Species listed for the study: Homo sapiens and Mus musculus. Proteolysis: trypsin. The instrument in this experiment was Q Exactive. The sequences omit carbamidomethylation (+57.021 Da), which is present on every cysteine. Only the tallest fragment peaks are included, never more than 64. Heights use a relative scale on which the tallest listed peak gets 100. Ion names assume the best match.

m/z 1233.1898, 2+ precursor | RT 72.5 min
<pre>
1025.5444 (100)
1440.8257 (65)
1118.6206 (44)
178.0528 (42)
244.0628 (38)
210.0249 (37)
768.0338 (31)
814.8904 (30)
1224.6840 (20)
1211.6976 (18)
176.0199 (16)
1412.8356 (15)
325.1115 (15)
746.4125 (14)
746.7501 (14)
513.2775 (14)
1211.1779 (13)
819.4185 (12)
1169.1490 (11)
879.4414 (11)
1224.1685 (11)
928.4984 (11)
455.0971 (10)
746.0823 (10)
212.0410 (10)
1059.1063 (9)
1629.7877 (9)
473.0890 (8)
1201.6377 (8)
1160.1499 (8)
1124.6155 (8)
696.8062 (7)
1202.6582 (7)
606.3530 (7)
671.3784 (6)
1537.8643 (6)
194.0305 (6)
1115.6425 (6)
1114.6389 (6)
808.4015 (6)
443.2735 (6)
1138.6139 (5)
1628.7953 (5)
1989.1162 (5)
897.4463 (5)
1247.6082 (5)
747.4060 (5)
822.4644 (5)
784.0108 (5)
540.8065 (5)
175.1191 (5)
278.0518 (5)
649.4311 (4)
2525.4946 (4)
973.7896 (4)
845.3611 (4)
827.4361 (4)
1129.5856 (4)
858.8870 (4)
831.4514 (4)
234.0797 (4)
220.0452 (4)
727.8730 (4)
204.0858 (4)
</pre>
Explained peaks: 831.4514 y7; 928.4984 y8; 1025.5444 y9; 1138.6139 y10; 1118.6206 y20^2+; 443.2735 b4; 1440.8257 b13; 1537.8643 b14; 1989.1162 b18; 1059.1063 b19^2+; 1124.6155 b20^2+; 1160.1499 b21^2+; 1412.8356 a13; 1224.1685 parent-18^2+; 1224.6840 parent-17^2+
Likeliest peptide: TKGRPKAPQVYTIPPPKEQMAK
Certainty: fairly high
Other candidates: none
Monoisotopic mass: 2464.3624 Da | Backbone bonds with an ion: 10 of 21 | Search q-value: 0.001 | Order not fixed by the main ion series: T1-K2, G3-R4, P5-T12, P16-E18